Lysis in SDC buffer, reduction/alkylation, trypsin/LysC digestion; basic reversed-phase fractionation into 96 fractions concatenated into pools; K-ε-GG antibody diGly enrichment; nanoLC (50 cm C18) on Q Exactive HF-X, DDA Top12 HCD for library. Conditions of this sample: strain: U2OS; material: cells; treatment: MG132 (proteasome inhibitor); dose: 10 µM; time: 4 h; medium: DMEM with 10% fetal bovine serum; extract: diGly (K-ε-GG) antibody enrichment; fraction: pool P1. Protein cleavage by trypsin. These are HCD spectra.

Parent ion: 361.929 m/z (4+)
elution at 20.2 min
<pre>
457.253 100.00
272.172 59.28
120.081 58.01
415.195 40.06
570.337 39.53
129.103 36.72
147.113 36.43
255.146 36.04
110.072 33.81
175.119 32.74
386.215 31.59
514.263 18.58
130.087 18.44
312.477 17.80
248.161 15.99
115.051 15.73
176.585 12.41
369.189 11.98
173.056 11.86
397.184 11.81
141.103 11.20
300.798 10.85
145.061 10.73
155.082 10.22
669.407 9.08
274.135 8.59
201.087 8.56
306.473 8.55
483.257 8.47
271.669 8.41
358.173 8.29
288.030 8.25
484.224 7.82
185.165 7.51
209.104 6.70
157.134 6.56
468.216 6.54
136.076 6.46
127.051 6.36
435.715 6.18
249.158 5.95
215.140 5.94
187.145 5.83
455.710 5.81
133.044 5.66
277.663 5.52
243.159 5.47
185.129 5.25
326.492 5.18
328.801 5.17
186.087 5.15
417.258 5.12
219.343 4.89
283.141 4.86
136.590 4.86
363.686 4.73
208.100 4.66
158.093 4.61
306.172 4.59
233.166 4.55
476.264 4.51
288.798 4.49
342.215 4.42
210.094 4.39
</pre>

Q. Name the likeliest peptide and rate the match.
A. EAFLNGSDGHK[GG]R (prob. 0.99)

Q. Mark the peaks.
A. 175.12 = y(1) | 417.26 = y(2) | 277.66 = y(3)++ | 306.17 = y(4)++ | 363.69 = y(5)++ | 435.72 = y(7)++ | 201.09 = b(2) | 158.09 = y(1)-NH3 | 484.22 = y(8)-NH3++ | 110.07 = immonium H | 120.08 = immonium F

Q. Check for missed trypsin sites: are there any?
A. No site was missed.

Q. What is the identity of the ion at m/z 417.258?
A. Identity of m/z 417.258: y(2) - the last 2 residues (KR), charge 1+.

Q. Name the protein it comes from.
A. Cell adhesion molecule 4 (CADM4, Q8NFZ8), residues 371 to 382.

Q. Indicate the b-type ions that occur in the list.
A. b2.